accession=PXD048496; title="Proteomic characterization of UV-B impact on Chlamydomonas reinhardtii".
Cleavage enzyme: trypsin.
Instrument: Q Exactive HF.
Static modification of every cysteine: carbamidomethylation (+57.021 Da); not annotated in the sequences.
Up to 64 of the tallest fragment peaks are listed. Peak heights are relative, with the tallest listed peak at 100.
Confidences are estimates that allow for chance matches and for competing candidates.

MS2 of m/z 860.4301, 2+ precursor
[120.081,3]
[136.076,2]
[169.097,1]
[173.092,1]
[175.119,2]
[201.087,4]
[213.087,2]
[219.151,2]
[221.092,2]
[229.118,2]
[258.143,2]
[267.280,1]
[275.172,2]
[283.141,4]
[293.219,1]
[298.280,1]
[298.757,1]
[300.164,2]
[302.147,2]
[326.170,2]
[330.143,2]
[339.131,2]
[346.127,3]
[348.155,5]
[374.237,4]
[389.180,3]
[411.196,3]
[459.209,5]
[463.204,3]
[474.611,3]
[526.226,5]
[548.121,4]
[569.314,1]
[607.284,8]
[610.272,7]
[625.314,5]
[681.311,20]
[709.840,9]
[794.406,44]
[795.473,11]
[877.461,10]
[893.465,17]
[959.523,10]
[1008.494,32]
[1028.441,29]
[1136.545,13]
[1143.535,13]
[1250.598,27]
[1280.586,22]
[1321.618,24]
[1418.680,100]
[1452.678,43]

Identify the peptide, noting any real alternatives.
STLPANQDVLAFQCR
ID confidence: 99%

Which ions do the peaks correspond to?
1418.680 = y12, 794.406 = y6, 1008.494 = y8, 1250.598 = y10, 1321.618 = y11, 681.311 = y5, 893.465 = y7, 1136.545 = y9, 709.840 = y12^2+, 610.272 = y4, 526.226 = int. PANQD, 283.141 = int. PAN, 120.081 = immonium F, 411.196 = int. PANQ, 463.204 = y3, 175.119 = y1, 169.097 = int. PA

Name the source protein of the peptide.
sulfate adenylyltransferase (CHLRE_03g203850v5, A0A2K3DZ59), residues 248 to 262 (shared; other genes: 1).

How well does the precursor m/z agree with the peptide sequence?
+2.7 ppm, based on a calculated m/z of 860.4278.